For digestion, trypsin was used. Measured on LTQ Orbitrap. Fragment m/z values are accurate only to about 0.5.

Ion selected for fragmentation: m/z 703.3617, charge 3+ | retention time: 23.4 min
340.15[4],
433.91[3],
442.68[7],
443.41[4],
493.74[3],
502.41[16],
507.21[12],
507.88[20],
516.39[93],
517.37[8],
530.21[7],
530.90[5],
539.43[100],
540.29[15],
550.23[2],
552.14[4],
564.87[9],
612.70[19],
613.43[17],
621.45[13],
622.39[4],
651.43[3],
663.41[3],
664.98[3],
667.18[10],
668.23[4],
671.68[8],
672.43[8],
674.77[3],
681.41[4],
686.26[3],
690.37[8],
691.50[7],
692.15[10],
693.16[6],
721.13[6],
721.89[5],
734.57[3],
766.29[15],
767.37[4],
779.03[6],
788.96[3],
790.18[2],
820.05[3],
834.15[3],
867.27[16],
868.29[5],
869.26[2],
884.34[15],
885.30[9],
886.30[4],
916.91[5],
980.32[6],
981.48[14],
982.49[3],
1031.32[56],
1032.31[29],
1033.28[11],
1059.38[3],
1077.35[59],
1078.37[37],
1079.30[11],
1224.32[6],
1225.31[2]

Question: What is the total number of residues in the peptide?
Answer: The peptide is 18 residues long.

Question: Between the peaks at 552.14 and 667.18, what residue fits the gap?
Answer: Gap: 115.04 | Match: aspartate (D) | Residue mass: 115.03

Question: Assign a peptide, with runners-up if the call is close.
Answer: NPKPGQDFFPLTVDYLEK
ID confidence: 99%
Could also be: none found

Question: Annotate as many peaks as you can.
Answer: {"b3+": 340.15, "b8++": 442.68, "b9-H2O++": 507.21, "b9++": 516.39, "y9++": 539.43, "y4+": 552.14, "b10++": 564.87, "b11++": 621.45, "y5+": 667.18, "y5+ M+1": 668.23, "b12++": 671.68, "y11++": 686.26, "y6+": 766.29, "y6+ M+1": 767.37, "y7+": 867.27, "y7+ M+1": 868.29, "b8+": 884.34, "b8+ M+1": 885.30, "b16++": 916.91, "y8+": 980.32, "b17++": 981.48, "b9+": 1031.32, "b9+ M+1": 1032.31, "y9+": 1077.35, "y9+ M+1": 1078.37}

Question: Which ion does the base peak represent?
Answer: The identity of the m/z 539.43 peak is y9++: the last 9 residues (PLTVDYLEK), charge 2+.

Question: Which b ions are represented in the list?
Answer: b3, b8, b9, b10, b11, b12, b16 and b17.